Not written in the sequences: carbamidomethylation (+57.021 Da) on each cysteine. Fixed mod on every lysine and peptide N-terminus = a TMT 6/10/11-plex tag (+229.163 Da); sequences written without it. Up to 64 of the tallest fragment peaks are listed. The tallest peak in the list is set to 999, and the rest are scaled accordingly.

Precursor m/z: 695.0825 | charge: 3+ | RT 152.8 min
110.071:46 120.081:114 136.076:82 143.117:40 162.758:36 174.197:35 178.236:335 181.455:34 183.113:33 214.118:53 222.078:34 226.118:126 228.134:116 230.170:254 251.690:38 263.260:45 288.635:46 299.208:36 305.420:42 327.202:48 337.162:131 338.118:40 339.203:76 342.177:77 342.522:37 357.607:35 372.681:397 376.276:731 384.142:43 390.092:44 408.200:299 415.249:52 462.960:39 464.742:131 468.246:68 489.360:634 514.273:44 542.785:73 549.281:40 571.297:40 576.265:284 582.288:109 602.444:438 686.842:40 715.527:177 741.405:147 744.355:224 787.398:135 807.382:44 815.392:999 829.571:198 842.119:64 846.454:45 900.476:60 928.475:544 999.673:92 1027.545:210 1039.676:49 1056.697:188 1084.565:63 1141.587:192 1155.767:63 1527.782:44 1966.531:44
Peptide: GECPAAIVGGLNLLLK
Confidence in the match: 0.99
Molecular formula: C88[13C]8H165N21[15N]2O25S
Error: -1.0 ppm
Intensity explained: 64%
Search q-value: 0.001
Source protein: Fatty acid synthase (FASN, A0ABI7YDG3)
Protein's organism: Felis catus
Peak labels:
mz,ion
214.118,int(VGG)
228.134,int(LN)
230.170,whole tag
327.202,int(IVGG)
342.177,int(GGLN)
376.276,y1
489.360,y2
576.265,b3
602.444,y3
715.527,y4
744.355,b5
787.398,a6
815.392,b6
829.571,y5
900.476,a7
928.475,b7
999.673,y7
1027.545,b8
1039.676,y8-NH3
1056.697,y8
1084.565,b9
1141.587,b10
1155.767,y9

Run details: Material from Felis catus was analysed. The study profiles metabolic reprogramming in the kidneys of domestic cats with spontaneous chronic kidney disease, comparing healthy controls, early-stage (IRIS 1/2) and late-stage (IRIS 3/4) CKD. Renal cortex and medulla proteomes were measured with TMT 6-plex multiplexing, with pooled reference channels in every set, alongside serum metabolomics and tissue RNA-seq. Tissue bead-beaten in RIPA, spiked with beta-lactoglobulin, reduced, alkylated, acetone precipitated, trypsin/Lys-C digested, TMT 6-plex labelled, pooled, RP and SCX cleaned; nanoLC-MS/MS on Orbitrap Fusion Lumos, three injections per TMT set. The sample: material: kidney medulla. Enzyme used for proteolysis: trypsin. Acquisition was done on Orbitrap Fusion Lumos.